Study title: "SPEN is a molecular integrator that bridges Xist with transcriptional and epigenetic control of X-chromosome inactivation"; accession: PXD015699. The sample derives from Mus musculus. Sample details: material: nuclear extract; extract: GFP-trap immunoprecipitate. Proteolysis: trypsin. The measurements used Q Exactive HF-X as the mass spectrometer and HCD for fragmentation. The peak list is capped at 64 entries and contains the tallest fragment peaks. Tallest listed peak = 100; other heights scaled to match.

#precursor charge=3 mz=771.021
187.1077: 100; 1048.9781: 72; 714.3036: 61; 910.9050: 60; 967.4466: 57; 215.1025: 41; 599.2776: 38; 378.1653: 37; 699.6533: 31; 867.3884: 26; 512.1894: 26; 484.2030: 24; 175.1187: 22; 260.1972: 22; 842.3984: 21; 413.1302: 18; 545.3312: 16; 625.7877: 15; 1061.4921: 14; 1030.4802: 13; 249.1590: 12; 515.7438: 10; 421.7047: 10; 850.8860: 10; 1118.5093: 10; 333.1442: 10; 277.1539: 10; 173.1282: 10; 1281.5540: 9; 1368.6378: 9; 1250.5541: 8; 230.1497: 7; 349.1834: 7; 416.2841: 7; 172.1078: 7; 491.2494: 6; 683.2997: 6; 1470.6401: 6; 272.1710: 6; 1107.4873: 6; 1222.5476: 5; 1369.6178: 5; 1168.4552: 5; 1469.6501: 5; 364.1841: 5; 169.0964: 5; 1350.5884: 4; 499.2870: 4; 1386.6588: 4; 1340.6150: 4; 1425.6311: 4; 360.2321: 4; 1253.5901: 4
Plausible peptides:
#1 DVYLSPRDDGYSTKDSYSSR (99%)
Mods: none
Theoretical neutral mass: 2310.0400 Da
Share of listed intensity explained: 76%
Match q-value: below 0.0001
Ions assigned: a2 at 187.1077, y18++ at 1048.9781, y6 at 714.3036, y16++ at 910.9050, y17++ at 967.4466, b2 at 215.1025, y5 at 599.2776, b3 at 378.1653, y18+++ at 699.6533, y15++ at 867.3884, y1 at 175.1187, y7 at 842.3984, y11++ at 625.7877, b9 at 1061.4921, y9 at 1030.4802, int. YL-CO at 249.1590, y9++ at 515.7438, y7++ at 421.7047, b10 at 1118.5093, int. YL at 277.1539, y11 at 1250.5541, int. TK at 230.1497, y3 at 349.1834, b4 at 491.2494, y12++ at 683.2997, b13 at 1469.6501, int. YLS at 364.1841, b12-H2O at 1350.5884